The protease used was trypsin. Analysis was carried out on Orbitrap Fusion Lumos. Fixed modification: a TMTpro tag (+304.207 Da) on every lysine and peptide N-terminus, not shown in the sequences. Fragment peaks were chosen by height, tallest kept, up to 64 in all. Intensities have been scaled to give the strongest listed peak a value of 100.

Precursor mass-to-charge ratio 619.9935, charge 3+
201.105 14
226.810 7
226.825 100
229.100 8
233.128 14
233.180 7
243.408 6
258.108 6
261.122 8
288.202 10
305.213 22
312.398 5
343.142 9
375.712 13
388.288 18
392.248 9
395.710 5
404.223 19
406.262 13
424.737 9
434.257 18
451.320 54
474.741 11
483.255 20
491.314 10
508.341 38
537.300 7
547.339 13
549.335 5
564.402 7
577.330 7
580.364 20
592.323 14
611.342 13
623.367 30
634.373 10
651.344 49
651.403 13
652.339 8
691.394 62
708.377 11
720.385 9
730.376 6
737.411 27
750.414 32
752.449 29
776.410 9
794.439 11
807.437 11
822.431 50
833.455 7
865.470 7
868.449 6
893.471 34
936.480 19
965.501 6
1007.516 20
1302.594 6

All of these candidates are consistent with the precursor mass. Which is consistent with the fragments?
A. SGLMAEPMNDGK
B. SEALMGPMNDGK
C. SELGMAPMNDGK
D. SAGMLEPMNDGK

Answer: C, SELGMAPMNDGK. The counts of b and y ions that match are 9 for A, 10 for B, 12 for C and 10 for D.

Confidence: firm, 99%
Ions assigned:
ion	m/z
y1 +K	451.320
y2 +G	508.341
y3 +D	623.367
y4 +N	737.411
y5 +M	868.449
y6 +P	965.501
y6++	483.255
b1 +S	392.248
b3 +EL	634.373
b4 +G	691.394
b5 +M	822.431
b6 +A	893.471
y2-NH3	491.314
y4-NH3	720.385
y6-NH3++	474.741
a5	794.439
a6	865.470
internal PMN	343.142
whole tag	305.213